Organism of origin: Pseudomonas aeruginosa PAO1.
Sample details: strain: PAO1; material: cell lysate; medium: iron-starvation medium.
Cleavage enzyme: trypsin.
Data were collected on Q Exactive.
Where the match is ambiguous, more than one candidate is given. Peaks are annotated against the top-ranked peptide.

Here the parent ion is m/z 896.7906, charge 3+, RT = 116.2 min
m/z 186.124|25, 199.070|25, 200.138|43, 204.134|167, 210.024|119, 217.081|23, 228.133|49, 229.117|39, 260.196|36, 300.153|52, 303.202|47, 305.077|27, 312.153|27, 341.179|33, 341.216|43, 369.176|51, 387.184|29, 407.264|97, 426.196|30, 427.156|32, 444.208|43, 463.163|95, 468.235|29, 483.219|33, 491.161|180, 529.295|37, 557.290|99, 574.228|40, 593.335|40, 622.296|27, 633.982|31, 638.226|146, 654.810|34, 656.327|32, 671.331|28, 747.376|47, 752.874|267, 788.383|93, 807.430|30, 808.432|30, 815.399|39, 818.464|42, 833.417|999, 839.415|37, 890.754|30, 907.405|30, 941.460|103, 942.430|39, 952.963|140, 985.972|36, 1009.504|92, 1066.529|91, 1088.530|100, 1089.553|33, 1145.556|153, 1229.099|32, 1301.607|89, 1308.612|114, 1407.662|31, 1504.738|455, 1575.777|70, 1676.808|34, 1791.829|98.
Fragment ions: 204.134: y2 | 303.202: y3 | 747.376: y7 | 941.460: y9 | 1088.530: y10 | 1145.556: y11 | 1308.612: y12 | 654.810: y12++ | 1407.662: y13 | 1504.738: y14 | 752.874: y14++ | 1575.777: y15 | 788.383: y15++ | 1676.808: y16 | 1791.829: y17 | 952.963: y18++ | 1009.504: y19++ | 1066.529: y20++ | 300.153: b3 | 387.184: b4 | 444.208: b5 | 557.290: b6 | 671.331: b7 | 186.124: y2-H2O | 369.176: b4-H2O | 426.196: b5-H2O | 529.295: a6 | 199.070: internal ES-H2O | 200.138: internal IN-CO | 217.081: internal ES | 228.133: internal IN | 229.117: internal VE | 341.216: internal INL
Best candidate: AVESGINLIDTAPVYGFGHSEEVVGK (99%)
Mods: none | Chemical formula: C120H186N30O40 | Precursor mass error: +2.1 ppm | Backbone bonds with an ion: 18 of 25 | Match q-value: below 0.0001 | Measured neutral mass: 2687.350 Da | Order not shown by the fragments: A1-E3, G18-H19, S20-V23, G25-K26